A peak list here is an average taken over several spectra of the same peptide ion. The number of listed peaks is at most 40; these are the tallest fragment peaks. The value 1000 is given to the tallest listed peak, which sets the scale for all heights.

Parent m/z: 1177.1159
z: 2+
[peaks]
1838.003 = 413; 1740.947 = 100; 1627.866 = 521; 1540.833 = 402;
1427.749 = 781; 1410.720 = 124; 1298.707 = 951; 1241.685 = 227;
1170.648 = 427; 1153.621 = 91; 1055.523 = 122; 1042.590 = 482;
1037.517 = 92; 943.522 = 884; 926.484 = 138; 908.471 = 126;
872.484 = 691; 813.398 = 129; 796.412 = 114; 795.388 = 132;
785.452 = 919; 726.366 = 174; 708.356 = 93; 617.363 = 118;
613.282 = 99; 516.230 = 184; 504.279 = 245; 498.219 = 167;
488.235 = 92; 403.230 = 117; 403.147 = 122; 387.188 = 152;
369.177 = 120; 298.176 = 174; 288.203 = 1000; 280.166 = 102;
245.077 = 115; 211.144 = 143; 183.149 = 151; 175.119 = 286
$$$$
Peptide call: LGTDEPLSLEGAQVASPALTDLR [almost certain]
Modifications: none
Chemical formula: C101H169N27O37
Intensity explained: 99%
Source protein: DNA polymerase III subunit psi (holD, P28632)
Residues: 90-112
Species: Escherichia coli
Residues whose order the peaks leave open: L1-D4, P17-A18
Peaks accounted for: 175.119 -> y1; 288.203 -> y2; 403.230 -> y3; 504.279 -> y4; 617.363 -> y5; 785.452 -> y7; 872.484 -> y8; 943.522 -> y9; 1042.590 -> y10; 1170.648 -> y11; 1241.685 -> y12; 1298.707 -> y13; 1427.749 -> y14; 1540.833 -> y15; 1627.866 -> y16; 1740.947 -> y17; 1838.003 -> y18; 387.188 -> b4; 516.230 -> b5; 613.282 -> b6; 726.366 -> b7; 813.398 -> b8; 926.484 -> b9; 1055.523 -> b10; 1410.720 -> b14; 1153.621 -> y11-NH3; 369.177 -> b4-H2O; 498.219 -> b5-H2O; 708.356 -> b7-H2O; 795.388 -> b8-H2O; 908.471 -> b9-H2O; 1037.517 -> b10-H2O; 488.235 -> a5; 183.149 -> internal-PL-CO; 211.144 -> internal-PL; 245.077 -> internal-DE; 280.166 -> internal-PLS-H2O; 298.176 -> internal-PLS; 403.147 -> internal-GTDE

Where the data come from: The sample under study is from Escherichia coli. Method used for fragmentation: HCD.